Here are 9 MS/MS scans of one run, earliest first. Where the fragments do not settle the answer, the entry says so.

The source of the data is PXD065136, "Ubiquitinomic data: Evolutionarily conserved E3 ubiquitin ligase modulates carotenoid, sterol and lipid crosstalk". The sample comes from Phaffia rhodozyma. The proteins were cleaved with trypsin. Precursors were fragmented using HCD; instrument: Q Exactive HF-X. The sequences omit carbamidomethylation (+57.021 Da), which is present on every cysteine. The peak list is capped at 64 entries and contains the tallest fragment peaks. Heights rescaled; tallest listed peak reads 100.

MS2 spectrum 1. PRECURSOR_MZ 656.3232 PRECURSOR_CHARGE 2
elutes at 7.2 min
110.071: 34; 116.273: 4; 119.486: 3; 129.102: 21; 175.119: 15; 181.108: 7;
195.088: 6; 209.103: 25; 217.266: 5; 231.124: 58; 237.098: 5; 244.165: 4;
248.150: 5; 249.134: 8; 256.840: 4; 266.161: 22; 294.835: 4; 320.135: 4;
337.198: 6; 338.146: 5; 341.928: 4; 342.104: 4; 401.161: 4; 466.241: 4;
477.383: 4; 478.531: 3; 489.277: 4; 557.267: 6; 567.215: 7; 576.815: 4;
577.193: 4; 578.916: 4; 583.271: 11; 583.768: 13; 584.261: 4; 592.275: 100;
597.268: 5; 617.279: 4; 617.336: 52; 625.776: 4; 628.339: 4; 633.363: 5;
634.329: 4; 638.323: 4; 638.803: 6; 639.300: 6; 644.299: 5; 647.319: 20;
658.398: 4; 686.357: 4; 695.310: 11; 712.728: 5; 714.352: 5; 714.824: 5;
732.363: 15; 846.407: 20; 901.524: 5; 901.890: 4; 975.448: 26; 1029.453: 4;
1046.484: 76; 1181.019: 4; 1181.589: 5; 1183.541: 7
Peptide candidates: {"KHAENN[Deamidated]GASINR": "99%"}
Modified residues: deamidation on N6
Theoretical neutral mass: 1310.6327 Da
Explained intensity: 67%
Bond coverage: 8 of 11
Source protein: 60s ribosomal protein l3 (A0A0F7SSD0)
Position in protein: 136-147
Taxon: Phaffia rhodozyma
Observed mass: 1310.632 Da
Fragment matches:
* 175.12 = y1
* 489.28 = y4
* 617.34 = y6
* 732.36 = y7
* 846.41 = y8
* 975.45 = y9
* 1046.48 = y10
* 1183.54 = y11
* 592.28 = y11²⁺
* 266.16 = b2
* 337.20 = b3
* 466.24 = b4
* 695.31 = b6
* 714.35 = y7-H2O
* 1029.45 = y10-NH3
* 583.27 = y11-H2O²⁺
* 583.77 = y11-NH3²⁺
* 248.15 = b2-H2O
* 249.13 = b2-NH3
* 647.32 = precursor-H2O²⁺
* 181.11 = internal-HA-CO
* 209.10 = internal-HA
* 320.14 = internal-HAE-H2O
* 338.15 = internal-HAE
* 110.07 = imm(H)

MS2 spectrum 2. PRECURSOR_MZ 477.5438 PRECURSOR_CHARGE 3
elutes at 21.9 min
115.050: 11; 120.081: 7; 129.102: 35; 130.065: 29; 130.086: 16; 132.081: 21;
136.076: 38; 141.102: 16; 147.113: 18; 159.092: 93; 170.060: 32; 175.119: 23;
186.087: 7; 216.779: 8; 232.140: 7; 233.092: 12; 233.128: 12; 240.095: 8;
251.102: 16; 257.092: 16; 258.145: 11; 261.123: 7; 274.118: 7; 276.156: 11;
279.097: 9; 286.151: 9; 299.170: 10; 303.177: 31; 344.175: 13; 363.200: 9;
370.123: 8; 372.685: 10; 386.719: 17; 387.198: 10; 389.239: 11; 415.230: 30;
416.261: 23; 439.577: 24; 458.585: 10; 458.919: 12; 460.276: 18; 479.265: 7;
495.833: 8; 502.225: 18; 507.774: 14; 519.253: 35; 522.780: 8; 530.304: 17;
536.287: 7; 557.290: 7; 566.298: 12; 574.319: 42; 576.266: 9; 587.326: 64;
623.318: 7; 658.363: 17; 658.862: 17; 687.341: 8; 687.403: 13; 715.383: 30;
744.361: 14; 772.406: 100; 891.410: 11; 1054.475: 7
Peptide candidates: {"YDPYEQCK[GG]GR as its M+1 isotope": "60%", "another sequence or form": "40%"}
Observed mass: 1429.610 Da (M+1 peak)
Fragment matches:
* 175.12 = y1
* 232.14 = y2
* 891.41 = y6
* 1054.48 = y7
* 576.27 = y8²⁺
* 279.10 = b2
* 251.10 = a2
* 136.08 = imm(Y)

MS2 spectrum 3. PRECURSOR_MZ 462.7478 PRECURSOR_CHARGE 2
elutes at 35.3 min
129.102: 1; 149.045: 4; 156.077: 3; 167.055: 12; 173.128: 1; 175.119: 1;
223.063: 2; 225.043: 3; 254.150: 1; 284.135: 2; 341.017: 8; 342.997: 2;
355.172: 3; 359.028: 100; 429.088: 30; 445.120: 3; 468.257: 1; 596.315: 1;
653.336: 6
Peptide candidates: {"ASIGGAIAGAH": "90%"}
Modified residues: none
Theoretical neutral mass: 923.4825 Da
Explained intensity: 9%
Bond coverage: 6 of 10
Observed mass: 923.481 Da
Fragment matches:
* 156.08 = y1
* 284.14 = y3
* 355.17 = y4
* 468.26 = y5
* 596.32 = y7
* 653.34 = y8
* 254.15 = b3-H2O

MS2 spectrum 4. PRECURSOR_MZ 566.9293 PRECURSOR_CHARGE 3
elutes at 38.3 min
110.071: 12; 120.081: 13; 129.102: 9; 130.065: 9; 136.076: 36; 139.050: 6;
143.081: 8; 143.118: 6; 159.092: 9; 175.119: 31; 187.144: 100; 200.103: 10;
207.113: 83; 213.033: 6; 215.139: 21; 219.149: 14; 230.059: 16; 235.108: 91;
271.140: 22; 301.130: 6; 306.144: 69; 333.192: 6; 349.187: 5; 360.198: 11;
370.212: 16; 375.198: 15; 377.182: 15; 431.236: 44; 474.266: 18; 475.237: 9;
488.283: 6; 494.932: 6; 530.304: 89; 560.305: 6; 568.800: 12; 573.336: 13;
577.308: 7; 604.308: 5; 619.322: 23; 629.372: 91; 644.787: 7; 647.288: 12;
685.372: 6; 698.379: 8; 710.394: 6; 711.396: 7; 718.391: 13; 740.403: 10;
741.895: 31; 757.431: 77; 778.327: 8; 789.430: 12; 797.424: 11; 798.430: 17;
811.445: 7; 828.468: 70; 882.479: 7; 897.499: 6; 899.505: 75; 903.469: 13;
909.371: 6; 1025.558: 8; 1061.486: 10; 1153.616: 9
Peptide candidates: {"VFYHK[GG]MMGDYHR as its M+1 isotope": "80%", "another sequence or form": "20%"}
Observed mass: 1697.766 Da (M+1 peak)
Fragment matches:
* 175.12 = y1
* 475.24 = y3
* 647.29 = y5
* 778.33 = y6
* 909.37 = y7
* 644.79 = y9²⁺
* 219.15 = a2
* 110.07 = imm(H)
* 120.08 = imm(F)
* 136.08 = imm(Y)

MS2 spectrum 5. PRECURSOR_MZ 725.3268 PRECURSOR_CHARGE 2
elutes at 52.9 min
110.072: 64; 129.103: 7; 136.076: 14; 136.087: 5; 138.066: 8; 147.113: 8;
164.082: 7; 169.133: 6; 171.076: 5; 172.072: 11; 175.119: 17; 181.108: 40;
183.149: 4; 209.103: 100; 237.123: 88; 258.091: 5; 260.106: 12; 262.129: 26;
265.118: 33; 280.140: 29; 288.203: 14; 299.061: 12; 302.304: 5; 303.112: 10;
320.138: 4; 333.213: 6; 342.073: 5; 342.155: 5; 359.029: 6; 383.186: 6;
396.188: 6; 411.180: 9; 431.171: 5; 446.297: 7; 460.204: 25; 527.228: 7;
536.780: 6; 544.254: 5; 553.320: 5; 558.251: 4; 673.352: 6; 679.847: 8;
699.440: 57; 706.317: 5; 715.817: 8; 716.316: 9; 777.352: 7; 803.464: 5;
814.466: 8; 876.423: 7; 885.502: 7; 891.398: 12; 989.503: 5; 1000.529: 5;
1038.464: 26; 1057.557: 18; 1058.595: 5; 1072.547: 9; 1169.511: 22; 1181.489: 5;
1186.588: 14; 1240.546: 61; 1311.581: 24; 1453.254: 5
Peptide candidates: {"HAAMFNACEELR as its M+1 isotope": "99%"}
Modified residues: only the fixed ones
Theoretical neutral mass: 1447.6337 Da
Explained intensity: 49%
Bond coverage: 9 of 11
Source protein: Uncharacterized protein (A0A0F7SGD1)
Position in protein: 124-135
Taxon: Phaffia rhodozyma
Observed mass: 1448.639 Da (M+1 peak)
Fragment matches:
* 175.12 = y1
* 288.20 = y2
* 706.32 = y5
* 777.35 = y6
* 891.40 = y7
* 1038.46 = y8
* 1169.51 = y9
* 1240.55 = y10
* 1311.58 = y11
* 209.10 = b2
* 280.14 = b3
* 411.18 = b4
* 558.25 = b5
* 262.13 = b3-H2O
* 181.11 = a2
* 383.19 = a4
* 715.82 = precursor-H2O²⁺
* 716.32 = precursor-NH3²⁺
* 110.07 = imm(H)

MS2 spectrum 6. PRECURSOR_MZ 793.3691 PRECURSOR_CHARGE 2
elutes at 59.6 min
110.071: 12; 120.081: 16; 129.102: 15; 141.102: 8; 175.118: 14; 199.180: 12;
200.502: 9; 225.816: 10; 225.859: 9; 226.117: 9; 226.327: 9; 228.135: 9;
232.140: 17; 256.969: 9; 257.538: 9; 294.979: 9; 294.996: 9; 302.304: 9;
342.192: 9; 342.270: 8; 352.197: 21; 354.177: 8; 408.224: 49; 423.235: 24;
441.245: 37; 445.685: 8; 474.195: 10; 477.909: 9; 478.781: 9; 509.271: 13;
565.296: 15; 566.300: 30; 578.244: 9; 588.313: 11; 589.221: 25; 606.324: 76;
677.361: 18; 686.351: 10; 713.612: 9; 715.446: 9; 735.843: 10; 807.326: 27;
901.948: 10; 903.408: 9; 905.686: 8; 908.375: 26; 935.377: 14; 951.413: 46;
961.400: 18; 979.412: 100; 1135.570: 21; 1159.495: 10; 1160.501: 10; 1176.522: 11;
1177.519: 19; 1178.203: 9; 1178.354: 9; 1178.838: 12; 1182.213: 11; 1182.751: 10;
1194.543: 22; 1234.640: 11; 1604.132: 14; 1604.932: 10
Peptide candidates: {"RDSDDAFTAPTK[GG]F as its M+1 isotope": "99%"}
Modified residues: a diglycine remnant of ubiquitin on K12
Theoretical neutral mass: 1583.7216 Da
Explained intensity: 51%
Bond coverage: 7 of 12
Source protein: Sugar transporter (A0A0F7SGX7)
Position in protein: 524-536
Taxon: Phaffia rhodozyma
Observed mass: 1584.724 Da (M+1 peak)
Fragment matches:
* 408.22 = y2
* 509.27 = y3
* 606.32 = y4
* 677.36 = y5
* 474.20 = b4
* 589.22 = b5
* 807.33 = b7
* 908.38 = b8
* 979.41 = b9
* 1177.52 = b11
* 588.31 = y4-H2O
* 445.69 = b8-H2O²⁺
* 961.40 = b9-H2O
* 1159.50 = b11-H2O
* 951.41 = a9
* 423.24 = internal-PTK[GG]-H2O
* 441.25 = internal-PTK[GG]
* 120.08 = imm(F)
* 1160.50 = b11-H2O M+1

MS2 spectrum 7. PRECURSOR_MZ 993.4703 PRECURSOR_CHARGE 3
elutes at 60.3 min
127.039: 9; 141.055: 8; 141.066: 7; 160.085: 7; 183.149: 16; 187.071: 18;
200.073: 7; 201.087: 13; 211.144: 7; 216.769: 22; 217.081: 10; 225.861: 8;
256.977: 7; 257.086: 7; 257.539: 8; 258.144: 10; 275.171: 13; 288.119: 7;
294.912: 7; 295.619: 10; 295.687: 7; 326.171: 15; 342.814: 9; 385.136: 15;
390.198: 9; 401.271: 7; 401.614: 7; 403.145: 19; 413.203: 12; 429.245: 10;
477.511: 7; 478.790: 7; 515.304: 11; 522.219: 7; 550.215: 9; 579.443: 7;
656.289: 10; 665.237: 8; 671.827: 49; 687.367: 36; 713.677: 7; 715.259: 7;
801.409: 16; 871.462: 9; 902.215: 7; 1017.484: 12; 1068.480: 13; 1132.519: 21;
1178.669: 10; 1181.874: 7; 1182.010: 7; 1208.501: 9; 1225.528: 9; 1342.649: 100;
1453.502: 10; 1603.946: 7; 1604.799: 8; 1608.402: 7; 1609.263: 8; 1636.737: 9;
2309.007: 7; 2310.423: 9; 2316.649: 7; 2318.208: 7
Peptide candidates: {"ADTDFDTK[GG]EAK[GG]SVPLDSENPSLDQK": "85%", "another sequence or form": "15%"}
Modified residues: a diglycine remnant of ubiquitin on K8 and a diglycine remnant of ubiquitin on K11
Theoretical neutral mass: 2977.3789 Da
Explained intensity: 59%
Bond coverage: 13 of 24
Source protein: Mfs general substrate transporter (A0A0F7ST73)
Position in protein: 20-44
Taxon: Phaffia rhodozyma
Observed mass: 2977.389 Da
Fragment matches:
* 275.17 = y2
* 390.20 = y3
* 687.37 = y6
* 801.41 = y7
* 1017.48 = y9
* 1132.52 = y10
* 1342.65 = y12
* 671.83 = y12²⁺
* 187.07 = b2
* 288.12 = b3
* 403.15 = b4
* 550.22 = b5
* 665.24 = b6
* 1208.50 = b10
* 1636.74 = b13
* 258.14 = y2-NH3
* 385.14 = b4-H2O
* 522.22 = a5
* 183.15 = internal-PL-CO
* 201.09 = internal-EA
* 211.14 = internal-PL
* 217.08 = internal-DT
* 326.17 = internal-PLD
* 413.20 = internal-PLDS
* 429.25 = internal-K[GG]SV
* 656.29 = internal-PLDSEN

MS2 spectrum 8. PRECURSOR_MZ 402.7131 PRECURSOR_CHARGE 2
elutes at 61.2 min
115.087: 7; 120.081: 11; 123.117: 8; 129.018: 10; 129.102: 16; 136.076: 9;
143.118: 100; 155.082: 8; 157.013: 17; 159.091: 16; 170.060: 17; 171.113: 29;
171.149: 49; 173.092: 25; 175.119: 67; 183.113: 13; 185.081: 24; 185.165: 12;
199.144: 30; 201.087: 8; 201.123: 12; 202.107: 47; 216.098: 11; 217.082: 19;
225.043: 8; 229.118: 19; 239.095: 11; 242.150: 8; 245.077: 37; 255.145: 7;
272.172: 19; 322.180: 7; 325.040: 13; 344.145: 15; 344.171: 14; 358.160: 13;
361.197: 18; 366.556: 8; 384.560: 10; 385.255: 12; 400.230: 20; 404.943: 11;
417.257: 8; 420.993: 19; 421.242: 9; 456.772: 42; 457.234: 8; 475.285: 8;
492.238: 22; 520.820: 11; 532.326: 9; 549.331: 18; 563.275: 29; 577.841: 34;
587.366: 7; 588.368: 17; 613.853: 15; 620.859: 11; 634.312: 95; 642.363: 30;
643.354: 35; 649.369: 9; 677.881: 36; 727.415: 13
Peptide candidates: {"GIAAMWR": "95%"}
Modified residues: none
Theoretical neutral mass: 803.4112 Da
Explained intensity: 31%
Bond coverage: 5 of 6
Source protein: 6-phosphogluconate dehydrogenase, decarboxylating (A0A0F7SL06)
Position in protein: 359-365
Taxon: Phaffia rhodozyma
Observed mass: 803.412 Da
Fragment matches:
* 175.12 = y1
* 361.20 = y2
* 492.24 = y3
* 563.28 = y4
* 634.31 = y5
* 171.11 = b2
* 242.15 = b3
* 344.17 = y2-NH3
* 143.12 = a2
* 159.09 = imm(W)

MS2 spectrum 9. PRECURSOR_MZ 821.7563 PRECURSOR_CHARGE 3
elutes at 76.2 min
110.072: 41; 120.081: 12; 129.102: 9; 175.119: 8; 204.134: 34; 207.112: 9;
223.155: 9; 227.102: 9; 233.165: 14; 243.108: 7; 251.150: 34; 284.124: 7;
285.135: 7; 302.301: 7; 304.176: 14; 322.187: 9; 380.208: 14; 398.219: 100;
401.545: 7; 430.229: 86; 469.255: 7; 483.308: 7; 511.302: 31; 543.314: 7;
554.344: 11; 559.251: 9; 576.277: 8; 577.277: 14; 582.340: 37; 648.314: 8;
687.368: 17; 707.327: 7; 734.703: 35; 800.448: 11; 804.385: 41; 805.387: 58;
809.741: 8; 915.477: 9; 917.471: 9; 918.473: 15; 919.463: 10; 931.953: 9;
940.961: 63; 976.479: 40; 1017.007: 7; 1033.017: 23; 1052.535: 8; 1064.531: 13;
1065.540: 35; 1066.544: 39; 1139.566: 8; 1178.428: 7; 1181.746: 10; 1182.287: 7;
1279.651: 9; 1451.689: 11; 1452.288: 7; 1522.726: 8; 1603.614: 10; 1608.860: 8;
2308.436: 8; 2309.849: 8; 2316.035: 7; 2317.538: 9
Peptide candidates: {"LFHLAPSWEK[GG]SHDLGSLPEGK as its M+1 isotope": "99%"}
Modified residues: a diglycine remnant of ubiquitin on K10
Theoretical neutral mass: 2461.2390 Da
Explained intensity: 65%
Bond coverage: 13 of 20
Source protein: Synaptic vesicle transporter SVOP and related transporters (Major facilitator superfamily) (A0A0F7SVD2)
Position in protein: 85-105
Taxon: Phaffia rhodozyma
Observed mass: 2462.247 Da (M+1 peak)
Fragment matches:
* 204.13 = y2
* 430.23 = y4
* 543.31 = y5
* 687.37 = y7
* 800.45 = y8
* 915.48 = y9
* 1052.54 = y10
* 1139.57 = y11
* 940.96 = y16²⁺
* 976.48 = y17²⁺
* 1033.02 = y18²⁺
* 734.70 = y19³⁺
* 398.22 = b3
* 511.30 = b4
* 582.34 = b5
* 1017.01 = b17²⁺
* 1065.54 = b18²⁺
* 129.10 = y1-H2O
* 931.95 = y16-H2O²⁺
* 380.21 = b3-H2O
* 233.17 = a2
* 483.31 = a4
* 554.34 = a5
* 223.16 = internal-HL-CO
* 227.10 = internal-PE
* 251.15 = internal-HL
* 284.12 = internal-PEG
* 285.14 = internal-FH
* 322.19 = internal-HLA
* 469.26 = internal-FHLA
* 110.07 = imm(H)
* 120.08 = imm(F)